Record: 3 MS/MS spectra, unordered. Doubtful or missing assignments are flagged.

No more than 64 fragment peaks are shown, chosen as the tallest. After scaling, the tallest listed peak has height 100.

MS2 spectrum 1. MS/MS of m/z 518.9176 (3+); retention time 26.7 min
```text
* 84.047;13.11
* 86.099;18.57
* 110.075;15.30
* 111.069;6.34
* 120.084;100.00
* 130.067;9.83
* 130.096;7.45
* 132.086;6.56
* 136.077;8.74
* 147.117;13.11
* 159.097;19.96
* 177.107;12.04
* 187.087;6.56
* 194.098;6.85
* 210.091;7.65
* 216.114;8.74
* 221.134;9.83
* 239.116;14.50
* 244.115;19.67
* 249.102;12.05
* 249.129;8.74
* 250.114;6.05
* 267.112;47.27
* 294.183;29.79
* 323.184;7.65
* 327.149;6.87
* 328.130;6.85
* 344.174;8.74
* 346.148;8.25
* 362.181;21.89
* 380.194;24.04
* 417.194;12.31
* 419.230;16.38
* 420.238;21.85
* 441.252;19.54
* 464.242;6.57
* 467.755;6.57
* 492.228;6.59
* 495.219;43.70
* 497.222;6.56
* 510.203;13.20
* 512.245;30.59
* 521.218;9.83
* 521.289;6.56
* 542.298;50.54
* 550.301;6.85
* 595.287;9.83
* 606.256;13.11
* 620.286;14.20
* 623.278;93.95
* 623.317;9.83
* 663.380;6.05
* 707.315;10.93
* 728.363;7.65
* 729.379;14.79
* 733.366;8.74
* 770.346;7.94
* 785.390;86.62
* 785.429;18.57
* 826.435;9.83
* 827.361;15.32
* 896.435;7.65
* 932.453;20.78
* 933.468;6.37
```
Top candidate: HEIDQFGWTFFK, probability 0.99
Peaks accounted for: 86.10 is Imm-L/I | 239.12 is a2+ | 249.10 is b2-H2O+ | 267.11 is b2+ | 294.18 is y2+ | 362.18 is b3-H2O+ | 380.19 is b3+ | 441.25 is y3+ | 495.22 is b4+ | 542.30 is y4+ | 595.29 is a5+ | 606.26 is b5-NH3+ | 623.28 is b5+ | 728.36 is y5+ | 770.35 is b6+ | 785.39 is y6+ | 827.36 is b7+ | 932.45 is y7+

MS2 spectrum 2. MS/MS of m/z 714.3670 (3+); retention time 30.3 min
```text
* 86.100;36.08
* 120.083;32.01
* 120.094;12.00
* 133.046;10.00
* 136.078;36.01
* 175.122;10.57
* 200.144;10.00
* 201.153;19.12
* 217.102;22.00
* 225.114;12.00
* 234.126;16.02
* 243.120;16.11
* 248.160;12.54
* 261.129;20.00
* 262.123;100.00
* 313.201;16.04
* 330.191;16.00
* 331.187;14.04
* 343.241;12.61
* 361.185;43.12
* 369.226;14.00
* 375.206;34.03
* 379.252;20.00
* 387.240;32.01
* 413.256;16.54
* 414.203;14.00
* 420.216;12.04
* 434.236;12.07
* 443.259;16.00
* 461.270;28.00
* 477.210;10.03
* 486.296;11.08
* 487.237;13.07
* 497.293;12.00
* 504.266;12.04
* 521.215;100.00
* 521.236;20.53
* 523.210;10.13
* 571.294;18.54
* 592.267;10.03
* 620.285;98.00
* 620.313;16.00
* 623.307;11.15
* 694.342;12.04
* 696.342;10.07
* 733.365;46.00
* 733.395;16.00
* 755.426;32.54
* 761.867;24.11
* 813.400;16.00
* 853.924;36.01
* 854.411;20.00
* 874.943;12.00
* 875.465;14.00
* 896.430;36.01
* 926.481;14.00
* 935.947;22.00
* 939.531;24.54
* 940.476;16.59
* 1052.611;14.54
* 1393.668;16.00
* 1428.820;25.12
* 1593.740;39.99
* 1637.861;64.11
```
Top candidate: FNIEPSIDWIIQNHWTK, probability 0.85
Peaks accounted for: 120.08 is Imm-F | 234.13 is a2+ | 248.16 is y2+ | 262.12 is b2+ | 375.21 is b3+ | 413.26 is int. WII | 434.24 is y3+ | 571.29 is y4+ | 813.40 is y6+ | 854.41 is b14++ | 874.94 is y14-H2O++ | 926.48 is y7+ | 940.48 is y15++ | 1637.86 is y13+

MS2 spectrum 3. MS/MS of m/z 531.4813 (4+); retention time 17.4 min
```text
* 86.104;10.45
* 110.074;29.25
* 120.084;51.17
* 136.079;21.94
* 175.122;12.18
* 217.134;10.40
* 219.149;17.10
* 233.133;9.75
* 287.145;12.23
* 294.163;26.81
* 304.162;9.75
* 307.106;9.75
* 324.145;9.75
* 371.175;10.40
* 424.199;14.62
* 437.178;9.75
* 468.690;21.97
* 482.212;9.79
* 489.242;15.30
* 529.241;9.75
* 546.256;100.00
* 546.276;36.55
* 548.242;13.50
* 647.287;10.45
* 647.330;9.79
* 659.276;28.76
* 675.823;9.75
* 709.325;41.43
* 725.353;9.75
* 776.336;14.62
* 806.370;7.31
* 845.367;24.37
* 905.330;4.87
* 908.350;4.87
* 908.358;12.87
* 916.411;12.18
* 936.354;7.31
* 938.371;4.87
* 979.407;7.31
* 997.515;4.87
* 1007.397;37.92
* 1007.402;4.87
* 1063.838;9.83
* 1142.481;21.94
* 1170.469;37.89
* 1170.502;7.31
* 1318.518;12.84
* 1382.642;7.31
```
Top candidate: unidentified

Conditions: This sample is of Schistosoma haematobium origin. Peptides were generated by digestion with trypsin. Measured on TripleTOF 5600.